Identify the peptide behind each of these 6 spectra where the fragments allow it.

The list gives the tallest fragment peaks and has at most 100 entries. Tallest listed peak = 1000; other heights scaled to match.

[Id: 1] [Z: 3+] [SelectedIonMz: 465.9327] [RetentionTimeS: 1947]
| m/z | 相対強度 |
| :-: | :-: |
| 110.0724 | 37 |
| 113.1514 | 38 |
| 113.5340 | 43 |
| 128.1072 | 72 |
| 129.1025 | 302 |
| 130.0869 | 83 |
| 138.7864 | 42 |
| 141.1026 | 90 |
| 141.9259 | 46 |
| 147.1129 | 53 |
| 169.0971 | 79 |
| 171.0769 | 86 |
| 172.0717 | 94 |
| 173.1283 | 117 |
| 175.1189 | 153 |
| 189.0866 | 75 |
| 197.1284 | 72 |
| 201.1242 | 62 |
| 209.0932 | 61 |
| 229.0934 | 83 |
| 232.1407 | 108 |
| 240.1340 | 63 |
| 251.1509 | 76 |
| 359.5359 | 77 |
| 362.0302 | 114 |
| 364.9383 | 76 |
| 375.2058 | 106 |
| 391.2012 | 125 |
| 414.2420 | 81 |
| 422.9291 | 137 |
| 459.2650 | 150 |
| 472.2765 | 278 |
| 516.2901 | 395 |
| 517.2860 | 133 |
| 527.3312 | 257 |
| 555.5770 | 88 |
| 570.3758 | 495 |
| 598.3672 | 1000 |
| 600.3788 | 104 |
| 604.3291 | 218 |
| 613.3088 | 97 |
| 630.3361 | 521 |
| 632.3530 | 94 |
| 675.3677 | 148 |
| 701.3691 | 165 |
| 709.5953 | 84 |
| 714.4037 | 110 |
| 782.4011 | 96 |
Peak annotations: 141.10 -> int(AP-28); 169.10 -> int(AP); 172.07 -> int(NG); 173.13 -> int(SI-28); 175.12 -> y1; 201.12 -> int(SI); 232.14 -> y2; 240.13 -> int(APA); 391.20 -> y8-17(2+); 414.24 -> b3; 459.27 -> y4; 516.29 -> y5; 517.29 -> b10-18(2+); 527.33 -> b4; 570.38 -> a5; 598.37 -> b5; 613.31 -> y6-17; 630.34 -> y6; 701.37 -> y7
Best hit: (+42.01)-RKSIAPANGNLGR
Posterior probability: 98%
Mods: acetylation on the N-terminus; Theoretical neutral mass: 1394.7742 Da; Stretches of unproven order: R1-S3, N10-L11

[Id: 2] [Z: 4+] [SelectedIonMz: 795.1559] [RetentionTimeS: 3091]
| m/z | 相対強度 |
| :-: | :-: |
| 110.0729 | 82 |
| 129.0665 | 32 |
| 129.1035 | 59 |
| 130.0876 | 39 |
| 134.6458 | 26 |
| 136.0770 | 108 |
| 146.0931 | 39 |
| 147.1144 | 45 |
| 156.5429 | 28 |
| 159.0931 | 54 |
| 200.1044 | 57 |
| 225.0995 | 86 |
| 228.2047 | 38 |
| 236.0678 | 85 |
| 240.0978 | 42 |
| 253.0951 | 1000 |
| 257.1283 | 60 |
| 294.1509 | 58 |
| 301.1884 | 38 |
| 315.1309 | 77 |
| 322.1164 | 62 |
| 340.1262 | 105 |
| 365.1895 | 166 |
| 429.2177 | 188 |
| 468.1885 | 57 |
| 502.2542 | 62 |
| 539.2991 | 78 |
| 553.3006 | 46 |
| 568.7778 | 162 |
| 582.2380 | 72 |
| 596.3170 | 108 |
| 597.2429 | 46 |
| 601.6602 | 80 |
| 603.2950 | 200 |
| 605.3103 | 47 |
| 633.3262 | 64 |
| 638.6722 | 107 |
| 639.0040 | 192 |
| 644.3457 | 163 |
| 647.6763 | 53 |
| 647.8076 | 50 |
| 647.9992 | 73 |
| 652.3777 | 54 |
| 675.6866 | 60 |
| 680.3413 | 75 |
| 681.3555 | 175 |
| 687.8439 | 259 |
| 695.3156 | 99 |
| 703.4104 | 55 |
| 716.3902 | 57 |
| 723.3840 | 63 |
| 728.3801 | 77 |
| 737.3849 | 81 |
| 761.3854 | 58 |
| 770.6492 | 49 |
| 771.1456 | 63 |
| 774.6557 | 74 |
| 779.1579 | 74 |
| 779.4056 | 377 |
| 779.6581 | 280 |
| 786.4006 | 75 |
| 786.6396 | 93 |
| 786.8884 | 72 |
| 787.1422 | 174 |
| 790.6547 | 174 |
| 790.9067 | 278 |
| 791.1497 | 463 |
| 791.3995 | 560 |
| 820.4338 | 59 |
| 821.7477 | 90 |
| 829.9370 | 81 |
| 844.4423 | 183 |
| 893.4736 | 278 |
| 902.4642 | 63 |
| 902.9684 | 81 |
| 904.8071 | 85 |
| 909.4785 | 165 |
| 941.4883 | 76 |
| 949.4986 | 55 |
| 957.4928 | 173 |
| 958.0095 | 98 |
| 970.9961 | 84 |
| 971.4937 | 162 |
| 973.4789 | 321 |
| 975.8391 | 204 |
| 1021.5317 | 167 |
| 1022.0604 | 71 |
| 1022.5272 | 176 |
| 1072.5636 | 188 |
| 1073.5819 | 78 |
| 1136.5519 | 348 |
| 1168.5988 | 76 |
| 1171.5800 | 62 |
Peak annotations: 110.07 -> H immonium; 129.10 -> y1-18; 130.09 -> y1-17; 136.08 -> Y immonium; 147.11 -> y1; 200.10 -> int(AQ); 225.10 -> a2; 253.10 -> b2; 257.13 -> int(QQ); 294.15 -> y2; 301.19 -> y3-64; 322.12 -> b3-18; 340.13 -> b3; 365.19 -> y3; 468.19 -> b4; 502.25 -> y4; 539.30 -> y5-64; 553.30 -> b16(3+); 568.78 -> y9(2+); 582.24 -> b6; 603.30 -> y5; 638.67 -> b18(3+); 639.00 -> b18(3+)+i; 681.36 -> b19(3+); 687.84 -> b13(2+); 695.32 -> b7; 716.39 -> y6; 728.38 -> b14-18(2+); 737.38 -> b14(2+); 779.16 -> parent-64(4+); 790.65 -> parent-18(4+); 790.91 -> parent-17(4+); 820.43 -> b16-18(2+); 844.44 -> y7; 893.47 -> b17(2+); 902.46 -> y15(2+); 902.97 -> y15(2+)+i; 957.49 -> b18(2+); 971.00 -> y16(2+); 971.49 -> y16(2+)+i; 973.48 -> y8; 975.84 -> y26(3+); 1021.53 -> b19(2+); 1136.55 -> y9
Best hit: DHSQGGISVDKLHVLAQQQYEQLTHAM(+15.99)K
Posterior probability: 99%
Mods: oxidation on M27; Theoretical neutral mass: 3176.5673 Da; Stretches of unproven order: D1-H2, S8-L12, L15-A16

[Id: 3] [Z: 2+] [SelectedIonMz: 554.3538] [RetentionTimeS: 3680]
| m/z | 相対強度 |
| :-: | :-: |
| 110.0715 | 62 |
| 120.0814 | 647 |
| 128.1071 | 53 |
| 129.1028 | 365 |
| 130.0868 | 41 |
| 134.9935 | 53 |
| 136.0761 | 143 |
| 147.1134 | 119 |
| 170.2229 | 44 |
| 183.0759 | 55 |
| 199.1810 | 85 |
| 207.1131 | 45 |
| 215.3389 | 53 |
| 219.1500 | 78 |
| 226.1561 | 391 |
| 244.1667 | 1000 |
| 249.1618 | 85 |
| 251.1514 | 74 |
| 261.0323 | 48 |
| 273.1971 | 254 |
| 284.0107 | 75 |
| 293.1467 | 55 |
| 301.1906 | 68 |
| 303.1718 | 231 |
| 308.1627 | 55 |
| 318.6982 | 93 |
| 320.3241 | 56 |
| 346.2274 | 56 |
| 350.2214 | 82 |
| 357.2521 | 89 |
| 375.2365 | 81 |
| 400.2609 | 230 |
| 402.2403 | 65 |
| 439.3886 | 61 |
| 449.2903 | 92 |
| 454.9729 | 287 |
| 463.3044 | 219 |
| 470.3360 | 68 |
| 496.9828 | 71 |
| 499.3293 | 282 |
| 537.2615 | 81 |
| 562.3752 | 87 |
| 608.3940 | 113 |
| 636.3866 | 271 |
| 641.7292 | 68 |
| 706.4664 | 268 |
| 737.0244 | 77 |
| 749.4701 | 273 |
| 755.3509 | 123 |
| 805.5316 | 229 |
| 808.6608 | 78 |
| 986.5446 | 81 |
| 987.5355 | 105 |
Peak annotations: 110.07 -> H immonium; 120.08 -> F immonium; 128.11 -> a1; 129.10 -> y1-18; 130.09 -> y1-17; 147.11 -> y1; 226.16 -> y2-18; 244.17 -> y2; 303.17 -> b2; 350.22 -> int(VHL); 357.25 -> y3; 402.24 -> b3; 449.29 -> int(VVHL); 463.30 -> int(VHLL); 470.34 -> y4; 706.47 -> y6; 805.53 -> y7
Best hit: (+42.01)-LFVVHLLPK
Posterior probability: 99%
Mods: acetylation on the N-terminus; Theoretical neutral mass: 1106.6852 Da; Stretches of unproven order: L1-F2, V4-H5

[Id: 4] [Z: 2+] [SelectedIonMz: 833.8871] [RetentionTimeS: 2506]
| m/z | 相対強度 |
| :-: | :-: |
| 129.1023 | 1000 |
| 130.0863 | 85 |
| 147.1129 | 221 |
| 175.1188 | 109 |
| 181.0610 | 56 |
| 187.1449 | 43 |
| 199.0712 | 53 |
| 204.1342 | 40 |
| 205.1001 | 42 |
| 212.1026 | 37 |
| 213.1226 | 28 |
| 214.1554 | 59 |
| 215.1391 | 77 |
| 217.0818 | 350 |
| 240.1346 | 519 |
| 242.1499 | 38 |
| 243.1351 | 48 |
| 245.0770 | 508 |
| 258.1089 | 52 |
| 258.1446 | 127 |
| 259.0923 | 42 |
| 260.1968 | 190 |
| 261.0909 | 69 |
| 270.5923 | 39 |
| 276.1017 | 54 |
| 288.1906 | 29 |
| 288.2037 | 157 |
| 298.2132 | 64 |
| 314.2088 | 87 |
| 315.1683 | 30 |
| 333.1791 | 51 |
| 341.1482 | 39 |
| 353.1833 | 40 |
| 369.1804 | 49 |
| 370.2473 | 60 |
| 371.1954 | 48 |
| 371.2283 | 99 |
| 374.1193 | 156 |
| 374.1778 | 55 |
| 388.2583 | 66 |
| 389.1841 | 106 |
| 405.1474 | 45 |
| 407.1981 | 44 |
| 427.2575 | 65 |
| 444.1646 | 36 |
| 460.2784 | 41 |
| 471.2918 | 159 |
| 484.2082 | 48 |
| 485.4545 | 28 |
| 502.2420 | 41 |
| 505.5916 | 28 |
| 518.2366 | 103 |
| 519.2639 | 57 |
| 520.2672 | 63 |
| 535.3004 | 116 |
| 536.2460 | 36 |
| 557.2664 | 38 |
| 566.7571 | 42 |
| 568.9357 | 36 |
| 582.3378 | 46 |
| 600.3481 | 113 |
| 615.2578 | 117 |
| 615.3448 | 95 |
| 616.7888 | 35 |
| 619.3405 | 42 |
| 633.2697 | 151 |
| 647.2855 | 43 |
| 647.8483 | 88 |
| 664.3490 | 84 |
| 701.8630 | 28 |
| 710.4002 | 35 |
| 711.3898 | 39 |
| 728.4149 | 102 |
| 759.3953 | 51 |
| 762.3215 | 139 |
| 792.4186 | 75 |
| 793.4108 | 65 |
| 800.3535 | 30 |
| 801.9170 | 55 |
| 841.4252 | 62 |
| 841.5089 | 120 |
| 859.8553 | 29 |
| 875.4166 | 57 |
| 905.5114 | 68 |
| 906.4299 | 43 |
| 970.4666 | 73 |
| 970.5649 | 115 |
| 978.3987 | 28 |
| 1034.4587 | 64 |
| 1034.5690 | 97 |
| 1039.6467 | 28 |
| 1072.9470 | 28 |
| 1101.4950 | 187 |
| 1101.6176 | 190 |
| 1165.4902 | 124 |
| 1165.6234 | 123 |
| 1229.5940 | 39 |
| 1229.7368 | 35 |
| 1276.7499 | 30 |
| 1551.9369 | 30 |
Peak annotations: 129.10 -> y1-18; 130.09 -> y1-17; 147.11 -> y1; 217.08 -> a2; 245.08 -> b2; 260.20 -> y2; 353.18 -> int(EIQ-18); 370.25 -> y3-18; 371.20 -> int(EIQ); 371.23 -> y3-17; 374.12 -> b3; 374.18 -> int(MEI); 388.26 -> y3; 389.18 -> int(EKM); 405.15 -> int(QEM(+15.99)); 471.29 -> y4-64; 484.21 -> b4-18
Best hit: DEEKMEIQEM(+15.99)QLK
Posterior probability: 35%
Not ruled out: DEEKMELQEM(+15.99)QLK - 35%; DEEKM(+15.99)EIQEMQLK - 30%

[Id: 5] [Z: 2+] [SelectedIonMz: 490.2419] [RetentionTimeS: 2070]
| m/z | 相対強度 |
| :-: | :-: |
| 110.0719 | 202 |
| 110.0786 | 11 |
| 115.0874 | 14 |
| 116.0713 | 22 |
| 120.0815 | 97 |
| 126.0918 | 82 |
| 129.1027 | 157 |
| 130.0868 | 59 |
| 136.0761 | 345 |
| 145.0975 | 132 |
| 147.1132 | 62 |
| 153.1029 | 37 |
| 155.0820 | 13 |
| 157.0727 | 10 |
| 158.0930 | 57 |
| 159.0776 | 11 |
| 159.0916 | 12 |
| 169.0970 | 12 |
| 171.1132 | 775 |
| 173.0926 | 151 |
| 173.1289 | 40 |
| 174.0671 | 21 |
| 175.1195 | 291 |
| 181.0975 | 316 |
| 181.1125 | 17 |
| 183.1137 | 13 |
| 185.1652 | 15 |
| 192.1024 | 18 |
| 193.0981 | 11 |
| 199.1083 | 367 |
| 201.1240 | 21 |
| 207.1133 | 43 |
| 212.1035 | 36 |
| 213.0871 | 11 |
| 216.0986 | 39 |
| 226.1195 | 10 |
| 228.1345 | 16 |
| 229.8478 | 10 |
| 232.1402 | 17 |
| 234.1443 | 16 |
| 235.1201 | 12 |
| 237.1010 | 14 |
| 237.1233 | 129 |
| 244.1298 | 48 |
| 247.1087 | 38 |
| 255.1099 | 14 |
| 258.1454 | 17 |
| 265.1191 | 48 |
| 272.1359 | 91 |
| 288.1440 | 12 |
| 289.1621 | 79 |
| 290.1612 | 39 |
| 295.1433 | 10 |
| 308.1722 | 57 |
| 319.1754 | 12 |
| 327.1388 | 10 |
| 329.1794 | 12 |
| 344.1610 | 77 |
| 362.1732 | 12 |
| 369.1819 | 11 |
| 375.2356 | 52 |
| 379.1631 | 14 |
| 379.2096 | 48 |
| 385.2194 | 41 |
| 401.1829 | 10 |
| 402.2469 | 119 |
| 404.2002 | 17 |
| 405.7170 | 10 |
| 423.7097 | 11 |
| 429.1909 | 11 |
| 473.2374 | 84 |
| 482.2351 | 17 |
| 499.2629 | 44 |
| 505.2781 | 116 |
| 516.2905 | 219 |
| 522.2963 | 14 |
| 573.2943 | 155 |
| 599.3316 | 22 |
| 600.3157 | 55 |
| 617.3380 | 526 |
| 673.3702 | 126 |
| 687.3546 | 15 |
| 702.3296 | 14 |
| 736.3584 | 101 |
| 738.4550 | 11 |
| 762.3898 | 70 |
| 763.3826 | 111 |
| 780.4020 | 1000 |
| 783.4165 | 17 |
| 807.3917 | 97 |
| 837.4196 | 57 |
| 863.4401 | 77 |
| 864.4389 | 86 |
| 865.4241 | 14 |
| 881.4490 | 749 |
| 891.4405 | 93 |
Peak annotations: 136.08 -> Y immonium; 158.09 -> y1-17; 171.11 -> a2; 175.12 -> y1; 181.10 -> b2-18; 199.11 -> b2; 216.10 -> int(TN); 228.13 -> int(NL); 237.12 -> int(TY-28); 247.11 -> int(TY-18); 265.12 -> int(TY); 272.14 -> y2-17; 289.16 -> y2; 344.16 -> b3-18; 362.17 -> b3; 379.16 -> int(YTN); 385.22 -> y3-17; 402.25 -> y3; 499.26 -> y4-17; 516.29 -> y4; 599.33 -> y5-18; 600.32 -> y5-17; 617.34 -> y5; 762.39 -> y6-18; 763.38 -> y6-17; 780.40 -> y6; 863.44 -> y7-18; 864.44 -> y7-18+i; 881.45 -> y7
Best hit: PTYTNLNR selected as M+1
Posterior probability: 90%
Mods: none; Theoretical neutral mass: 977.4930 Da; Stretches of unproven order: none

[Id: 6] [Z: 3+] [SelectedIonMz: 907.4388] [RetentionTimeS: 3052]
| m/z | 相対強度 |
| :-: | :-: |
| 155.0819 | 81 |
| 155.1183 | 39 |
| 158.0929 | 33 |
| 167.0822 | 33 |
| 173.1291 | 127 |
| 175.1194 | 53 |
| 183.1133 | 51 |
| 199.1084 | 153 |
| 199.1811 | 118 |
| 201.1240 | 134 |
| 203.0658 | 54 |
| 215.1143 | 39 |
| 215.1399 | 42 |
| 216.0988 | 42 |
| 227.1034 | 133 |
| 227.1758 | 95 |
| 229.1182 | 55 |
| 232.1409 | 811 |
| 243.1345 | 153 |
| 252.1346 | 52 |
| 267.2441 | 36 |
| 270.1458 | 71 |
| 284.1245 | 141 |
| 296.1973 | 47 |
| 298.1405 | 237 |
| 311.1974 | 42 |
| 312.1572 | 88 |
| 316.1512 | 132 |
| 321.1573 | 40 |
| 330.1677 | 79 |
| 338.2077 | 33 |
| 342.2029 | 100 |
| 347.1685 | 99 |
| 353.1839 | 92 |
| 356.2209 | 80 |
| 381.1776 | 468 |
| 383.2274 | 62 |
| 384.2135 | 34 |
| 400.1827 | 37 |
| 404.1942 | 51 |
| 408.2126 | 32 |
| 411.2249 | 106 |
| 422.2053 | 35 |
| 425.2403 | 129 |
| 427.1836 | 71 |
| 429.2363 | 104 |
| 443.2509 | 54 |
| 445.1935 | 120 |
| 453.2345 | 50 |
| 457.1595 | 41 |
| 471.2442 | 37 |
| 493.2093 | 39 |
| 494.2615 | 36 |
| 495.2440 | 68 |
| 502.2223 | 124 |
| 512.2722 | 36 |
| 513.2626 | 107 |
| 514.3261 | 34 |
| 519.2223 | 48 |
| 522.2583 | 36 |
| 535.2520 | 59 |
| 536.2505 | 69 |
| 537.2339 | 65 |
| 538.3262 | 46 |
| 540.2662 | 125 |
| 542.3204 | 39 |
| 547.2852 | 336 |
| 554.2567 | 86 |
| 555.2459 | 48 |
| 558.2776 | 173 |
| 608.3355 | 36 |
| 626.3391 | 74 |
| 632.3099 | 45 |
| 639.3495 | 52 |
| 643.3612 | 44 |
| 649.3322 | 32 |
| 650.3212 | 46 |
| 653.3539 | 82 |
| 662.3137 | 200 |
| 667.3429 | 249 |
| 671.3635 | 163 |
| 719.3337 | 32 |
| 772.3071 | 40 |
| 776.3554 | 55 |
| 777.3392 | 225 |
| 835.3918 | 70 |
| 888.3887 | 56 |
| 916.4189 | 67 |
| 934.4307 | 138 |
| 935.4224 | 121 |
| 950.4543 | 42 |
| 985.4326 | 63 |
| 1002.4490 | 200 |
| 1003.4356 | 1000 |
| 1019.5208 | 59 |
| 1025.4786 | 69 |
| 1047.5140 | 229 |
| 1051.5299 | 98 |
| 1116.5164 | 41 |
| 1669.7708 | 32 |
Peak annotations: 155.08 -> int(PG); 158.09 -> y1-17; 173.13 -> int(SL-28); 175.12 -> y1; 183.11 -> int(SL-18); 199.11 -> int(EP-28); 199.18 -> a2; 201.12 -> int(SL); 203.07 -> int(DS); 215.11 -> y2-17; 215.14 -> int(LE-28); 216.10 -> int(TN); 227.10 -> int(EP); 227.18 -> b2; 229.12 -> int(LD); 232.14 -> y2; 243.13 -> int(LE); 252.13 -> int(PPG); 284.12 -> int(PGE); 298.14 -> int(LDS-18); 312.16 -> int(SLE-18); 316.15 -> int(LDS); 330.17 -> int(SLE); 342.20 -> b3; 347.17 -> y3; 381.18 -> int(EPPG); 400.18 -> int(PSTN); 411.22 -> b4-18; 429.24 -> b4; 445.19 -> int(DSLE); 457.16 -> int(PEN(+0.98)D); 502.22 -> y9(2+); 514.33 -> a5; 535.25 -> int(PPGEPG); 542.32 -> b5; 547.29 -> y5; 554.26 -> int(PGPSTN); 653.35 -> b6-18; 662.31 -> y6; 671.36 -> b6; 777.34 -> y7; 835.39 -> y16(2+); 985.43 -> y9-18; 1003.44 -> y9; 1025.48 -> y20(2+); 1051.53 -> b10; 1116.52 -> y10; 1669.77 -> y16
Best hit: LLDSLEPPGEPGPSTNIPEN(+0.98)DTVDGR
Posterior probability: 99%
Mods: deamidation on N20; Theoretical neutral mass: 2719.2824 Da; Stretches of unproven order: P7-E10, P11-N16, P18-E19, T22-V23

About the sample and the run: Biological source: Homo sapiens. For digestion, trypsin was used. These are HCD spectra.